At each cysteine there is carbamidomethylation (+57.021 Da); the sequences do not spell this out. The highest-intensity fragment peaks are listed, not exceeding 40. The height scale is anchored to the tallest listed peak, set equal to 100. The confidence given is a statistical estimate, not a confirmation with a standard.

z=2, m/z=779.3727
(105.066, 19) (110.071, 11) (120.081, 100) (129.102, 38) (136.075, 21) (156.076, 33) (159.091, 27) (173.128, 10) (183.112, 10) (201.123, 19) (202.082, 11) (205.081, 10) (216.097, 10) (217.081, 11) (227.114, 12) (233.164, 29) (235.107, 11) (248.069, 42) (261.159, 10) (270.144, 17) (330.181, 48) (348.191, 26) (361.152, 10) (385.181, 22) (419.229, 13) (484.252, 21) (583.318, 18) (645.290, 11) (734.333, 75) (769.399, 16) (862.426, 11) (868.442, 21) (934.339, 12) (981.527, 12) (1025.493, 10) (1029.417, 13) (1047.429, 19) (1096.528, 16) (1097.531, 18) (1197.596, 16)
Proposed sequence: SCLSELGELSSTFK
Reliability: 90%
Also possible: none in contention
Modifications: only the fixed ones | Formula: C66H108N16O25S | Calculated monoisotopic mass: 1556.7392 Da | Mass error: -5.4 ppm | Share of listed intensity explained: 28% | Backbone bonds with an ion: 4 of 13 | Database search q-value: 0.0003 | Neutral mass: 1556.731 Da
Annotation:
868.442,y8
981.527,y9
1197.596,y11
248.069,b2
361.152,b3
129.102,y1-H2O
120.081,immonium F

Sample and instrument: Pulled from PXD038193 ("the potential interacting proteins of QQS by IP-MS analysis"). Source organism: Arabidopsis thaliana. Experimental condition: material: anthers; time: flower stage 12-15; genotype: QQS overexpression (35S:QQS-Flag); extract: anti-FLAG immunoprecipitation. The digestion used trypsin. Which instrument and fragmentation? LTQ and HCD.